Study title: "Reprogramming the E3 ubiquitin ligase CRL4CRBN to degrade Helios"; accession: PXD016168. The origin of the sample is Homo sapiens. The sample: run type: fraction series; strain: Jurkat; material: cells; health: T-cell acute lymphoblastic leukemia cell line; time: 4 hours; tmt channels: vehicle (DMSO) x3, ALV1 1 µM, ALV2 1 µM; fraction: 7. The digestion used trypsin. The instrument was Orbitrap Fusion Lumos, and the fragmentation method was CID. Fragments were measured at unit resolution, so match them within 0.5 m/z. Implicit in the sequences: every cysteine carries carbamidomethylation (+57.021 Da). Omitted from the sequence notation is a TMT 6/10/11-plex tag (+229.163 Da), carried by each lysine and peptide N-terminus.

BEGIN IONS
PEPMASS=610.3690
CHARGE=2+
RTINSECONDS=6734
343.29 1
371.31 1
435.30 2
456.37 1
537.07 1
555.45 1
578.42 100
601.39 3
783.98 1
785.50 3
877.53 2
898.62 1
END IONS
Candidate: LLVTELM[+15.9949]R (highly likely)
PTMs: oxidation on M7 | Formula: C51[13C]4H99N12[15N]O15S | Calculated mass: 1218.7209 Da | Share of listed intensity explained: 13% | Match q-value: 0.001 | Protein: HAUS augmin-like complex subunit 4 (HAUS4, Q9H6D7) | Neutral mass: 1218.723 Da | Order taken from the database: T4-E5, M7-R8
Peaks accounted for:
b1: 343.29
y3: 435.30
b2: 456.37
b3: 555.45
precursor-H2O^2+: 601.39
b5: 785.50
y7: 877.53
b6: 898.62